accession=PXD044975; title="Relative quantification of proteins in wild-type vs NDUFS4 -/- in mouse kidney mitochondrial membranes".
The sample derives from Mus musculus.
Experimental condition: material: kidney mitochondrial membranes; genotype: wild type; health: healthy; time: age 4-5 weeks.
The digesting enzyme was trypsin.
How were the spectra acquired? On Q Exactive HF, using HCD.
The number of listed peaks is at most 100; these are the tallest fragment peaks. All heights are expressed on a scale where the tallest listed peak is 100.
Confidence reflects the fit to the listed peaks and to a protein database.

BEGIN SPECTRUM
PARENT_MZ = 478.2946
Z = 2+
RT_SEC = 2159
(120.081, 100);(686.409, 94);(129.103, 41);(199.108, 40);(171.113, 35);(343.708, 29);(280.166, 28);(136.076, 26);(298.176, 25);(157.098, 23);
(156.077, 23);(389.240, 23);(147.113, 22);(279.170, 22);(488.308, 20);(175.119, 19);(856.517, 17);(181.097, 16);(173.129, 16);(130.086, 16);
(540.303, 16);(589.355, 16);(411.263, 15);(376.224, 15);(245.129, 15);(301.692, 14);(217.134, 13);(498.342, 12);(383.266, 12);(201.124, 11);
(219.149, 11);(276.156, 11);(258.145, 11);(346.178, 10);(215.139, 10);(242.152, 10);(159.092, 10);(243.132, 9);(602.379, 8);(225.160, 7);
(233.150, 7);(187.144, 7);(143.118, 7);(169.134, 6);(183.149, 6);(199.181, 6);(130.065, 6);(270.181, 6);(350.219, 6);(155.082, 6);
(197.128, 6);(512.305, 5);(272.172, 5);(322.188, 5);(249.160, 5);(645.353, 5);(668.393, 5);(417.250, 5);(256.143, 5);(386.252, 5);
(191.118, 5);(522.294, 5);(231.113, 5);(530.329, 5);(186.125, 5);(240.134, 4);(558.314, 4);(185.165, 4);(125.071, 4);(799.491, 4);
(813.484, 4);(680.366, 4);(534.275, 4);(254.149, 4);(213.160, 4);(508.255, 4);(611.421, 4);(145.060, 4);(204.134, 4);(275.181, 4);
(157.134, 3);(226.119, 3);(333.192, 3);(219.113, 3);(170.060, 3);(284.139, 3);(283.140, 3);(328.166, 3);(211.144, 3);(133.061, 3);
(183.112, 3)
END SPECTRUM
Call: VGLPTVLEK
Confidence in the match: secure
Close rivals: none
PTMs: none | Calculated mass: 954.5750 Da | Backbone bonds with an ion: 8 of 8 | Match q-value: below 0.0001 | Protein: Peroxisomal bifunctional enzyme (Ehhadh, Q9DBM2) | Species: Mus musculus | Observed mass: 954.575 Da | Cleavage: one end was not made by the enzyme | Order not fixed by the main ion series: none
Fragment annotation: 686.409 -> y6, 129.103 -> a2, 343.708 -> y6^2, 280.166 -> internal PTV-H2O, 298.176 -> internal PTV, 157.098 -> b2, 389.240 -> y3, 147.113 -> y1, 488.308 -> y4, 856.517 -> y8, 130.086 -> y1-NH3, 540.303 -> internal PTVLE, 589.355 -> y5, 411.263 -> internal LPTV, 276.156 -> y2, 258.145 -> y2-H2O, 270.181 -> b3, 668.393 -> y6-H2O, 799.491 -> y7